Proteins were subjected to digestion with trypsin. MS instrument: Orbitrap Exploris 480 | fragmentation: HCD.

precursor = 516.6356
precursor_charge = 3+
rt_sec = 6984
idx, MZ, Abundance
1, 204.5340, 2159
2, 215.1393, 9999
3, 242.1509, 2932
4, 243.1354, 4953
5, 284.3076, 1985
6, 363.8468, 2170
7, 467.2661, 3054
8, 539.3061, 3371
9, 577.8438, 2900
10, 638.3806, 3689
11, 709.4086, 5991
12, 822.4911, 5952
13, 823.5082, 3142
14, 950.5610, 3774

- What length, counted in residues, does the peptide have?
  13 residues long.

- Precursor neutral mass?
  Take the m/z, subtract 1.00728, multiply what remains by 3, and you get 1546.885 Da.

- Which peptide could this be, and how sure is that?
  LEELIQLAVNHLR - 0.99

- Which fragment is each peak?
  539.3061 = y4; 638.3806 = y5; 709.4086 = y6; 822.4911 = y7; 950.5610 = y8; 243.1354 = b2; 467.2661 = y8-NH3++; 215.1393 = a2; 242.1509 = internal-IQ

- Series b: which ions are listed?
  b2.

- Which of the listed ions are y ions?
  y4, y5, y6, y7 and y8.

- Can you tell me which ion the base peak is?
  m/z 215.1393 is assigned as a2, that is, the first 2 residues (LE), charge 1+, minus CO.